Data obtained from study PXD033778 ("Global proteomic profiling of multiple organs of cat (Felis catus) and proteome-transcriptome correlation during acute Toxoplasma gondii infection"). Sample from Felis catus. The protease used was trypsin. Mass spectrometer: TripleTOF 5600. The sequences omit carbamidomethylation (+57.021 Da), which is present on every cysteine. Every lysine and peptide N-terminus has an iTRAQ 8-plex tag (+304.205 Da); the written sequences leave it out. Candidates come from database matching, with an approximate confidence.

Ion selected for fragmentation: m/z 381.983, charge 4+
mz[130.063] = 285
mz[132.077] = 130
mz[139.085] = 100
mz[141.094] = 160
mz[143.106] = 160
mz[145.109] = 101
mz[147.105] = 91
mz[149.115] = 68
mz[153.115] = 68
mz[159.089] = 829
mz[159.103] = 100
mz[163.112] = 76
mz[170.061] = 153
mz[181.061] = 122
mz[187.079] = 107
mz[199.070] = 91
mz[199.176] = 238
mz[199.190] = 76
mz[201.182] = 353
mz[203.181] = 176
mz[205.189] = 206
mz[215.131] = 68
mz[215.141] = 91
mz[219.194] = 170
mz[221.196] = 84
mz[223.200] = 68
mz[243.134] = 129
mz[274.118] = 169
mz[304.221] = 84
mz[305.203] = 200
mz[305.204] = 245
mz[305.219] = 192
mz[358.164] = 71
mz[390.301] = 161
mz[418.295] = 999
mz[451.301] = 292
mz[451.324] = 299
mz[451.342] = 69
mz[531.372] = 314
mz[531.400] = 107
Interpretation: LLEEERK (confidence 0.45) or ILIEDWK (confidence 0.15)
The fragments do not clearly separate these candidates.
Identified fragments for the first candidate:
mz[130.063] = 285 (?)
mz[132.077] = 130 (?)
mz[139.085] = 100 (?)
mz[141.094] = 160 (?)
mz[143.106] = 160 (?)
mz[145.109] = 101 (?)
mz[147.105] = 91 (?)
mz[149.115] = 68 (?)
mz[153.115] = 68 (?)
mz[159.089] = 829 (?)
mz[159.103] = 100 (?)
mz[163.112] = 76 (?)
mz[170.061] = 153 (?)
mz[181.061] = 122 (?)
mz[187.079] = 107 (?)
mz[199.070] = 91 (?)
mz[199.176] = 238 (?)
mz[199.190] = 76 (?)
mz[201.182] = 353 (?)
mz[203.181] = 176 (?)
mz[205.189] = 206 (?)
mz[215.131] = 68 (?)
mz[215.141] = 91 (?)
mz[219.194] = 170 (?)
mz[221.196] = 84 (?)
mz[223.200] = 68 (?)
mz[243.134] = 129 (?)
mz[274.118] = 169 (?)
mz[304.221] = 84 (?)
mz[305.203] = 200 (?)
mz[305.204] = 245 (?)
mz[305.219] = 192 (?)
mz[358.164] = 71 (?)
mz[390.301] = 161 (a1)
mz[418.295] = 999 (b1)
mz[451.301] = 292 (?)
mz[451.324] = 299 (y1)
mz[451.342] = 69 (?)
mz[531.372] = 314 (b2)
mz[531.400] = 107 (?)